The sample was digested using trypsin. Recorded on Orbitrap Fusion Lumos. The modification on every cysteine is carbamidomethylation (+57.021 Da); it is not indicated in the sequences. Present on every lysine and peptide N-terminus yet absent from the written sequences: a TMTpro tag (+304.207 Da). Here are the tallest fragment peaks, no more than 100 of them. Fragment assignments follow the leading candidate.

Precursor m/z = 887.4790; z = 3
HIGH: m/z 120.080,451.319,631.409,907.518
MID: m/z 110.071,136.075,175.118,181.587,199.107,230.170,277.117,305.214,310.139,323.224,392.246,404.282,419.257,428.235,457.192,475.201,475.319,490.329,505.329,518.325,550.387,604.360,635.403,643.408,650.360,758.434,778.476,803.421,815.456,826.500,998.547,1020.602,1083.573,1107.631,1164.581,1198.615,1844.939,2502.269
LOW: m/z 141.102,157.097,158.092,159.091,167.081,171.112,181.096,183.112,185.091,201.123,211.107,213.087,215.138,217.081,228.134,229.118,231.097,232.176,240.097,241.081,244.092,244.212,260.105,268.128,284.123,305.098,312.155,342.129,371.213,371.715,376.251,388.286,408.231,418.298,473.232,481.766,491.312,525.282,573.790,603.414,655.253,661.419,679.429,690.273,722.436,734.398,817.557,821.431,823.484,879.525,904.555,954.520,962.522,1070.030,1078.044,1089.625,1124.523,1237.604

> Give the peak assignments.
y1 +K = 451.319, y3 +PS = 635.403, y4 +S = 722.436, y5 +T = 823.484, y6 +M = 954.520, b1 +V = 404.282, b2 +A = 475.319, b4 +PA = 643.408, b5 +D = 758.434, b6 +G = 815.456, b7 +F = 962.522, b9 +SD = 1164.581, ADG internal = 244.092, PAD internal = 284.123, imm F = 120.080, tag ion = 305.214

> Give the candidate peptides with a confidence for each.
VAPADGFSDLAMQVMTSPSK
Posterior probability: 90%

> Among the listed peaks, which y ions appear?
y1, y3, y4, y5 and y6.

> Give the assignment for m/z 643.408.
The signal at m/z 643.408 is annotated b4: the first 4 residues (VAPA), charge 1+.

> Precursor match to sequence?
Referenced to the computed m/z of 887.4688, the error is +11.5 ppm.